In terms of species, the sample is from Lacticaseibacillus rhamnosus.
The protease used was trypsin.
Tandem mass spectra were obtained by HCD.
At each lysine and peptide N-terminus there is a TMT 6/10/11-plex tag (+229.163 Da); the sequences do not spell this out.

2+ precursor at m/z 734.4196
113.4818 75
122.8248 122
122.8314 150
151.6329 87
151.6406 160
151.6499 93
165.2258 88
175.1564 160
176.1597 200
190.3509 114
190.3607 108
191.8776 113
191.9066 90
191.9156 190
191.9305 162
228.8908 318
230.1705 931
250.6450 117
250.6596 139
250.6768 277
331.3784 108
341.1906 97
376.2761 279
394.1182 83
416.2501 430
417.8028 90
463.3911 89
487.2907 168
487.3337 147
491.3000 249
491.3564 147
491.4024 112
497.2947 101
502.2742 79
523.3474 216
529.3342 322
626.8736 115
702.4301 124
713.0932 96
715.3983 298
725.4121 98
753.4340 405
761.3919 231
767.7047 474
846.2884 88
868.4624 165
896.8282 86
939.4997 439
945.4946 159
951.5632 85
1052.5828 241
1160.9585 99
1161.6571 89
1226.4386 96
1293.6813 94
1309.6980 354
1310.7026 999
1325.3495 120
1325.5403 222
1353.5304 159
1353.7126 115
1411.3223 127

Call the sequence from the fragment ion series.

In neutral form, the 2+ precursor at m/z 734.4196 has a mass of 1466.825 Da.

y series, read from the C-terminus, starting from water plus a proton (19.018):
y1 376.2761: +357.2583 = K(+229.16)
y2 523.3474: +147.0713 = F
y4 753.4340: +230.0866 = tentatively E + T, order unknown
y5 868.4624: +115.0284 = D
y6 939.4997: +71.0373 = A
y7 1052.5828: +113.0831 = L/I
From the last y ion up to MH+: 415.25 = W with the terminal +229.16

The b ladder begins at 1.007 (a proton) and is read from the N-terminus:
b1 416.2501: +415.2428 = W with the terminal +229.16
b2 529.3342: +113.0841 = L/I
b(n) 715.3983: +186.0641 = tentatively W, or A + D, or E + G, order unknown
b(n) 945.4946: +230.0963 = tentatively E + T, or M + V, order unknown
MH+ less water exceeds the last b ion by 504.33, corresponding to tentatively F + K(+229.16), order unknown

Combined: WLAD{230.0963}FK. These steps give only the mass of each gap. Mass does not tell L from I, so L stands for either.

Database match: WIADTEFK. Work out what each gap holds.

- TE: calculated 230.090, observed 230.0963
Whole peptide: calculated 1466.818 Da, measured 1466.825.

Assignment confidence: very strong, 99%
Matched peaks:
- 230.1705: whole tag
- 376.2761: y1
- 416.2501: b1
- 523.3474: y2
- 529.3342: b2
- 715.3983: b4
- 725.4121: p-H2O++
- 753.4340: y4
- 868.4624: y5
- 939.4997: y6
- 945.4946: b6
- 1052.5828: y7